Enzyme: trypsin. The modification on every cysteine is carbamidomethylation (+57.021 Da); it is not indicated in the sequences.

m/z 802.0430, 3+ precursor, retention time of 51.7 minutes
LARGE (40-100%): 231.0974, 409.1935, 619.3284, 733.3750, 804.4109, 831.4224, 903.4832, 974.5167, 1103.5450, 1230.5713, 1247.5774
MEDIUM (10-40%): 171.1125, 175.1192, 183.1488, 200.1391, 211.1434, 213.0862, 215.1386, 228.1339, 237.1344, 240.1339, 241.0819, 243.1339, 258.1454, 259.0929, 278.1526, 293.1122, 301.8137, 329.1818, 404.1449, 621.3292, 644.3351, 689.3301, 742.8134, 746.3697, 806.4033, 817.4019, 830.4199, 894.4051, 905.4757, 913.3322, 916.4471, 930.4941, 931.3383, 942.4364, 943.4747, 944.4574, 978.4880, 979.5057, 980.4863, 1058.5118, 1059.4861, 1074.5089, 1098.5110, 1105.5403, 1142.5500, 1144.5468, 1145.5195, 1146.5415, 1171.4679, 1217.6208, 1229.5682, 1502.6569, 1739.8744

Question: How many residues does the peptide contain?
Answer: It has 20 residues.

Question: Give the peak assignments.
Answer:
  278.1526 y2
  409.1935 y3
  619.3284 y5
  733.3750 y6
  804.4109 y7
  903.4832 y8
  974.5167 y9
  1103.5450 y10
  259.0929 b2
  931.3383 b7
  241.0819 b2-H2O
  404.1449 b3-H2O
  913.3322 b7-H2O
  1171.4679 b9-NH3
  742.8134 b12-NH3²⁺
  231.0974 a2

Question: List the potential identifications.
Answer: EEYEDHQKELEAVANPIMMK (near certain)

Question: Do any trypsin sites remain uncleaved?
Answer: Count: 1. Location: after K8.

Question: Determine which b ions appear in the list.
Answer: b2 and b7.

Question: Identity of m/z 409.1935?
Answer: What appears at m/z 409.1935 is y3, namely the last 3 residues (MMK), charge 1+.